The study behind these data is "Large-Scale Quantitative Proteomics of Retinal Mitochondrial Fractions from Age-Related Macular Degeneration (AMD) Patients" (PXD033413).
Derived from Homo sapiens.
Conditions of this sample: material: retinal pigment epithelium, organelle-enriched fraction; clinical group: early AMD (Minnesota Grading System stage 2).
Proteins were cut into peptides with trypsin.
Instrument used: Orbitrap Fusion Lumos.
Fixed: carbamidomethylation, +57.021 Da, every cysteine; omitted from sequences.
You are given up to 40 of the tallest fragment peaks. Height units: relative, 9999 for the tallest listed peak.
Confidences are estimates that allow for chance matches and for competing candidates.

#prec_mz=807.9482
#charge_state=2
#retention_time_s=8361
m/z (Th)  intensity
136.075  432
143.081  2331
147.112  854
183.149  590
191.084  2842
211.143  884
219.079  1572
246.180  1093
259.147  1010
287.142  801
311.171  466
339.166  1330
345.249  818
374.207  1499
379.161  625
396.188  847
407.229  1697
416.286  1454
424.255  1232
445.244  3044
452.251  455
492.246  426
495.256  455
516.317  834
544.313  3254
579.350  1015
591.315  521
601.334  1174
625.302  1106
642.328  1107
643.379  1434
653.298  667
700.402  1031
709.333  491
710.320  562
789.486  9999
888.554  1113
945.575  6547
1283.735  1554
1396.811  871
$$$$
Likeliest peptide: SMLD(-18.01)QLGVPLYAVVK - 85% or none of these - 15%
PTMs: dehydration on D4
Elemental formula: C75H123N17O20S
Precursor mass error: -2.0 ppm
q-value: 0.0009
Protein match: Peroxiredoxin-like 2A (PRXL2A, Q9BRX8)
Position in protein: 100-114
Protein's organism: Homo sapiens
Assigned peaks: 136.075: imm(Y) | 147.112: y1 | 183.149: int PL-CO | 191.084: a2 | 211.143: int PL | 219.079: b2 | 246.180: y2 | 339.166: int LD(-18.01)Q | 345.249: y3 | 374.207: int PLY | 396.188: int D(-18.01)QLG | 416.286: y4 | 445.244: int PLYA | 452.251: int LD(-18.01)QL | 544.313: int PLYAV | 579.350: y5 | 643.379: int PLYAVV | 653.298: b6-NH3 | 709.333: b7-H2O | 710.320: b7-NH3 | 789.486: y7 | 888.554: y8 | 945.575: y9 | 1283.735: y12 | 1396.811: y13